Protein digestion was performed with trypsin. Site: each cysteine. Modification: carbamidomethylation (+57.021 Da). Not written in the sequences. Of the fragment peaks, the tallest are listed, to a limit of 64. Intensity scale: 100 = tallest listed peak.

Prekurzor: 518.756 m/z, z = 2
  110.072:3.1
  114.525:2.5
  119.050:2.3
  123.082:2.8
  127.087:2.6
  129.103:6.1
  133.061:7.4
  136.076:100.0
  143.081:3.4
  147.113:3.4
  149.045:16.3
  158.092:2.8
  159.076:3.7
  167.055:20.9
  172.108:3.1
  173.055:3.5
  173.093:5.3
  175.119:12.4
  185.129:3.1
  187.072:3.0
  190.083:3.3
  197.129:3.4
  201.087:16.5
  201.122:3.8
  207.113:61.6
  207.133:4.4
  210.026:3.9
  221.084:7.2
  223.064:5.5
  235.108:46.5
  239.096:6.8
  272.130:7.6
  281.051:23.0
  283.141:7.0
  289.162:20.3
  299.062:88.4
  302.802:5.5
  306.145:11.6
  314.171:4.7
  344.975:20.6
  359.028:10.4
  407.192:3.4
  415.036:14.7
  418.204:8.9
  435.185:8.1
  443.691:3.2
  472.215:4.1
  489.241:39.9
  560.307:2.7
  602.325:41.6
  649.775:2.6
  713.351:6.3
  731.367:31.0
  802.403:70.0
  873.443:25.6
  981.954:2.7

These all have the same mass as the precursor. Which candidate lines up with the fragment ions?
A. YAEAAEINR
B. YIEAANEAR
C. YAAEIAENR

Final answer: C, YAAEIAENR. Count of matched b and y ions: 7 for A, 3 for B and 11 for C.

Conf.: secure
Peak assignments: 136.076 is imm. Y, 802.403 is y7, 207.113 is a2, 235.108 is b2, 602.325 is y5, 489.241 is y4, 731.367 is y6, 873.443 is y8, 289.162 is y2, 201.087 is internal AE, 175.119 is y1, 306.145 is b3, 418.204 is y3, 435.185 is b4, 713.351 is y6-H2O, 173.093 is internal AE-CO, 314.171 is internal AEI, 472.215 is y4-NH3, 407.192 is a4, 143.081 is internal AA, 185.129 is internal IA, 158.092 is y1-NH3